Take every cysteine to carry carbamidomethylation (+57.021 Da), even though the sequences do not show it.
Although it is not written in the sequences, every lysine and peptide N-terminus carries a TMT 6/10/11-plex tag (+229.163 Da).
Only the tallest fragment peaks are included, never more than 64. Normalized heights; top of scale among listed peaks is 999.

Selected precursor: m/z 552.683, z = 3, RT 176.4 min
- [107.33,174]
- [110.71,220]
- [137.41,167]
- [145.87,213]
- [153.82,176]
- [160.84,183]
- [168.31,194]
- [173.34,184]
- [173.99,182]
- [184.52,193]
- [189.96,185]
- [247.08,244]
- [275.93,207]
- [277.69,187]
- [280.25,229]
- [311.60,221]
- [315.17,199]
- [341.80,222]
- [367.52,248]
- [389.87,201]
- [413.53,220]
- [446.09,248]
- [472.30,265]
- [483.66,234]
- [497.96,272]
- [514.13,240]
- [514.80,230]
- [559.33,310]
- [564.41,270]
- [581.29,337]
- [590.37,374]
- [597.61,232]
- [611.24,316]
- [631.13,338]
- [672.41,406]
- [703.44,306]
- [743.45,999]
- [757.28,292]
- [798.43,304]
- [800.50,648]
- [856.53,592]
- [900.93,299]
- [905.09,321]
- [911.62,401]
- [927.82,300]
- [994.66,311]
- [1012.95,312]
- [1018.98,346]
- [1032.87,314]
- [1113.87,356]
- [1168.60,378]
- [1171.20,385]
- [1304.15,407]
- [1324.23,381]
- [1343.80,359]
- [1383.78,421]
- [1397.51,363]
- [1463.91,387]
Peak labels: 590.37 -> y3 +VDK; 800.50 -> y5 +PI; 559.33 -> b3 +LSE; 672.41 -> b4 +I; 743.45 -> b5 +A; 856.53 -> b6 +L
What it could be:
1. LSEIALPIVDK 0.99
Mods: only the fixed ones
Share of listed intensity explained: 19%
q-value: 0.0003
From protein: Dynein regulatory complex subunit 3 (MGAL_10B047733, A0A8B6DGN3)
Protein positions: 422-432
Taxon: Mytilus galloprovincialis
Order taken from the database: L1-E3, P7-I8, V9-K11

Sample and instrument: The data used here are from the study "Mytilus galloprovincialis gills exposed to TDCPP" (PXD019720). The sample was sourced from Mytilus galloprovincialis. Experimental condition: run type: fraction series; material: gills; mixed conditions: control, solvent control (acetone) and TDCPP 10 µg/L at 7 and 28 days; extract: high pH reversed-phase peptide fraction; fraction: fraction 6. Digest: trypsin. Acquired on LTQ Orbitrap Elite.